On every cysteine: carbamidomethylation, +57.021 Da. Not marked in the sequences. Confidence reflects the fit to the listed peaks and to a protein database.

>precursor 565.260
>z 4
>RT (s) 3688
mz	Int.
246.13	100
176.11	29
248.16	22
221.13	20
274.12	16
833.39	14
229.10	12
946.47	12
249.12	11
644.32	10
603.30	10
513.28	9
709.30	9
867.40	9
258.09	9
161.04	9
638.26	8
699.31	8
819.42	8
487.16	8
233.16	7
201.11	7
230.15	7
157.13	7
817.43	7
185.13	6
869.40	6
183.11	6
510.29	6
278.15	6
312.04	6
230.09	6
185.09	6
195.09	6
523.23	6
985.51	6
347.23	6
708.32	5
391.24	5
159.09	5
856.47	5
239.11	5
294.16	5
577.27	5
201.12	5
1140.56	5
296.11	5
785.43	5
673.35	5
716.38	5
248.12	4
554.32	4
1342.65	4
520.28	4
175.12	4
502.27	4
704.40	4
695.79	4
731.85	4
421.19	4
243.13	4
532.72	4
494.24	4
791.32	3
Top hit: CLFTPCHTTGHICYYVTK
ID confidence: secure, 99%
PTMs: only the fixed ones
Monoisotopic mass: 2257.0119 Da
Bond coverage: 9 of 17
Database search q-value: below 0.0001
Protein match: Hydroxyacylglutathione hydrolase, mitochondrial (LOC127356171, A0A8C4EV95)
Taxon: Dicentrarchus labrax
Measured neutral mass: 2257.011 Da
Order taken from the database: C1-L2, T4-H7, T8-H11, T17-K18
Peak assignments:
* 248.16 = y2+
* 347.23 = y3+
* 510.29 = y4+
* 673.35 = y5+
* 833.39 = y6+
* 946.47 = y7+
* 1342.65 = y11+
* 274.12 = b2+
* 421.19 = b3+
* 230.15 = y2-H2O+
* 246.13 = a2+
* 487.16 = internal CYY

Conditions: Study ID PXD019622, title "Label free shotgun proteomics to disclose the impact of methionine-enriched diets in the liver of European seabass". Taxon: Dicentrarchus labrax. Cleaved with trypsin. Spectrometer: Q Exactive.